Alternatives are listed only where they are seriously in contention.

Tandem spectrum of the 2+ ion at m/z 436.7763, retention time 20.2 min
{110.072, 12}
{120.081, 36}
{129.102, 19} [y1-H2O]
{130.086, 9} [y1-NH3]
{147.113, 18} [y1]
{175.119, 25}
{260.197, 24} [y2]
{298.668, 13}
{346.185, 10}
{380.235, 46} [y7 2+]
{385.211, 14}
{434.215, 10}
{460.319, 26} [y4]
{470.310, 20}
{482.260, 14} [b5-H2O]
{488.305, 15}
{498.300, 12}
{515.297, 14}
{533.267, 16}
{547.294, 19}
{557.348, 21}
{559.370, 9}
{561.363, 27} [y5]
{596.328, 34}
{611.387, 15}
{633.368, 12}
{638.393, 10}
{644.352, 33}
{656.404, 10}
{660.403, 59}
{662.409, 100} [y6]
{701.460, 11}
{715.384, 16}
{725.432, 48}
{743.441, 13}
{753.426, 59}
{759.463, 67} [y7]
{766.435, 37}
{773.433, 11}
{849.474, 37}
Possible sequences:
1) LPTTSLIK: 99%
Molecular formula: C40H73N9O12
Neutral mass: 871.538 Da
Stretches of unproven order: S5-L6

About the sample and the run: Biological source: Polytomella sp. SAG 198.80. Total cell proteins stacked in 12% SDS-PAGE, in-gel trypsin digestion; nanoLC-MS/MS on Ultimate 3000 RSLCnano with C18 column (80 min gradient) and Q Exactive HF; label-free MS1 quantification. Sample details: strain: SAG 198.80; material: cells; medium: HAP medium with acetate (1 gC/L); time: exponential growth phase. The protein sample was treated with trypsin for digestion. Instrument for these spectra: Q Exactive HF.